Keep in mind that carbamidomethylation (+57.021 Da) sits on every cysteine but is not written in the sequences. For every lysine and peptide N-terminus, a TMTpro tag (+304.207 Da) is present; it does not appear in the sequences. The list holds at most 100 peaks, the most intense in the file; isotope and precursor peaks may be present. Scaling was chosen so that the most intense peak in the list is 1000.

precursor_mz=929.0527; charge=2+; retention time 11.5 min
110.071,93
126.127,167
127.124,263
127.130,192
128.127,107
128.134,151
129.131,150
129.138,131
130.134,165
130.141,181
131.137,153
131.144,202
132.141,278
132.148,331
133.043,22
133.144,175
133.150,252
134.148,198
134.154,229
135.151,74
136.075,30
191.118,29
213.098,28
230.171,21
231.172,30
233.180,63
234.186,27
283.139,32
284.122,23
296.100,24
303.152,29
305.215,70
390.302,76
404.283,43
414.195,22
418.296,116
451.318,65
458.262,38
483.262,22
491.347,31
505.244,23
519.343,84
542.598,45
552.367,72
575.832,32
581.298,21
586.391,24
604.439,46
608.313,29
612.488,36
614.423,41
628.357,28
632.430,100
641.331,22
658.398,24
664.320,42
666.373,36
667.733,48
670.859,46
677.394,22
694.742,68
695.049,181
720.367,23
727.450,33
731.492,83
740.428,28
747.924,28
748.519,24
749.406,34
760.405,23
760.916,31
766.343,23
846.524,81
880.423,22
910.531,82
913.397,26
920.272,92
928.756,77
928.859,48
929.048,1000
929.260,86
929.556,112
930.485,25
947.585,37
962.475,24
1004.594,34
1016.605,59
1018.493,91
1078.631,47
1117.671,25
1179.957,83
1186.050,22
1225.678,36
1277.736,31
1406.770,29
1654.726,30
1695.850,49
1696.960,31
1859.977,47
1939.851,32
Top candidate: LTIVDTGIGMTK (weak); or LTLVDTGIGMTK (weak)
These differ only by I and L, which have the same mass.
Precursor neutral mass: 1856.091 Da
Marked peaks for the first candidate:
126.127 reporter ion
127.124 reporter ion
127.130 reporter ion
128.127 reporter ion
128.134 reporter ion
129.131 reporter ion
129.138 reporter ion
130.134 reporter ion
130.141 reporter ion
131.137 reporter ion
131.144 reporter ion
132.141 reporter ion
132.148 reporter ion
133.144 reporter ion
133.150 reporter ion
134.148 reporter ion
134.154 reporter ion
135.151 reporter ion
305.215 whole tag
390.302 a1
418.296 b1
451.318 y1
491.347 a2
519.343 b2
552.367 y2
604.439 a3
614.423 b3-18
632.430 b3
666.373 y3-17
731.492 b4
740.428 y4
846.524 b5
910.531 y6
929.048 parent(2+)
929.556 parent(2+) M+1
947.585 b6
1004.594 b7
1117.671 b8
1225.678 y9
1406.770 b11

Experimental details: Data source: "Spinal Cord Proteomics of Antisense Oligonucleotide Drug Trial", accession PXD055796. The sample under study is from Homo sapiens. Conditions of this sample: run type: fraction series; material: spinal cord tissue; extract: high-pH reversed-phase peptide fraction; fraction: 23. The protease here was trypsin. Acquisition details: instrument Orbitrap Astral, fragmentation HCD.